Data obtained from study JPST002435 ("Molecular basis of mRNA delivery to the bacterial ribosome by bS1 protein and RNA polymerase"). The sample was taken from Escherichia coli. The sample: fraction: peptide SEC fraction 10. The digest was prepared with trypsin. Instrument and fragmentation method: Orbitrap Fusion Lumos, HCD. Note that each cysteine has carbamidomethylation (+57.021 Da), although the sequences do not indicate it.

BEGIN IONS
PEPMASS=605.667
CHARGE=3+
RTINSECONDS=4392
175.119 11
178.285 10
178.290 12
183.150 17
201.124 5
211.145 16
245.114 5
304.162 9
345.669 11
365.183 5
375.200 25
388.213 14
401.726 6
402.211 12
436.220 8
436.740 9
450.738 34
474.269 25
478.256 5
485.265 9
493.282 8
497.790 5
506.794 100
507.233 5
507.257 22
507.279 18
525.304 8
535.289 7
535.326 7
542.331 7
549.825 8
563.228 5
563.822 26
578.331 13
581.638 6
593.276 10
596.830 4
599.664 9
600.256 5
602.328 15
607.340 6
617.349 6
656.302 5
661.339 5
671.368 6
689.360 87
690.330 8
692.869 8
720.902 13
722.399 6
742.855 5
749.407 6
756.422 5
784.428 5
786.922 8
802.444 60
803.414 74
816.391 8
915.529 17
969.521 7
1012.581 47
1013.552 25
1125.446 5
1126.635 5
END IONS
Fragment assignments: 175.119 (y1) | 304.162 (y2) | 375.200 (y3) | 474.269 (y4) | 602.328 (y5) | 689.360 (y6) | 802.444 (y7) | 401.726 (y7^2+) | 915.529 (y8) | 1012.581 (y9) | 506.794 (y9^2+) | 593.276 (b5) | 690.330 (b6) | 345.669 (b6^2+) | 803.414 (b7) | 402.211 (b7^2+) | 450.738 (b8^2+) | 1013.552 (b9) | 507.279 (b9^2+) | 1126.635 (b10) | 563.822 (b10^2+) | 607.340 (b11^2+) | 671.368 (b12^2+) | 720.902 (b13^2+) | 756.422 (b14^2+) | 784.428 (y7-18) | 497.790 (y9-18^2+) | 599.664 (p-18^3+) | 183.150 (internal PL-28) | 201.124 (internal LS) | 211.145 (internal PL)
Sequences that fit:
* MFKGEPLPLLSQVAER (secure)
Molecular formula: C82H135N21O23S
Calculated mass: 1813.9760 Da
Bonds covered: 11 of 15
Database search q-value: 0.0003
Precursor neutral mass: 1813.979 Da